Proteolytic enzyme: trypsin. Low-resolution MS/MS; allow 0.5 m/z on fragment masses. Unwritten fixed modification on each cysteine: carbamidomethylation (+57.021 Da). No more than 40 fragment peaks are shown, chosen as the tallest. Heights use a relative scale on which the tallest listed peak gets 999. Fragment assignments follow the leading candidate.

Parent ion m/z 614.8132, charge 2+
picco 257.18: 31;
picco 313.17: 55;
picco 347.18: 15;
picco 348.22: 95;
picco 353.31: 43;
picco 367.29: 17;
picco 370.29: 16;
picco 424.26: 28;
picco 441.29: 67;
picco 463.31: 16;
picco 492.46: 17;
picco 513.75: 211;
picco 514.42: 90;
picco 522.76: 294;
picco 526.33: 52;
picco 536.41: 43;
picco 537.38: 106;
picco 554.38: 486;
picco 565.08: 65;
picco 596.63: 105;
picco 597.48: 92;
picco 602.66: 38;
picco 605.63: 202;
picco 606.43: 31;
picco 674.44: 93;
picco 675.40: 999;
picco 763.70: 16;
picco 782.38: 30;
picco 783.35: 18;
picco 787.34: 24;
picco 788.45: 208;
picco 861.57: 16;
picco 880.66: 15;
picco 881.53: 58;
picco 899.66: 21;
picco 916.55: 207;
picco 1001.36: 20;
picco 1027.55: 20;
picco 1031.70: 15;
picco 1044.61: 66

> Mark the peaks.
[(348.22, "y2+"), (463.31, "y3+"), (675.40, "y5+"), (788.45, "y6+"), (916.55, "y7+"), (522.76, "y8++"), (313.17, "b3+"), (441.29, "b4+"), (554.38, "b5+"), (881.53, "b8+"), (513.75, "y8-H2O++"), (424.26, "b4-NH3+"), (536.41, "b5-H2O+"), (537.38, "b5-NH3+"), (526.33, "a5+")]

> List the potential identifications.
1) AIQQLPDDYR[Label:13C(6)15N(4)] (99%)

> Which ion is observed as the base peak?
At m/z 675.40 the ion is y5+, which denotes the last 5 residues (PDDYR), charge 1+.

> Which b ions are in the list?
b3, b4, b5 and b8.

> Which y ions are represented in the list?
y2, y3, y5, y6, y7 and y8.

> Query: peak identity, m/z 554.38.
m/z 554.38 is labelled b5+, which refers to the first 5 residues (AIQQL), charge 1+.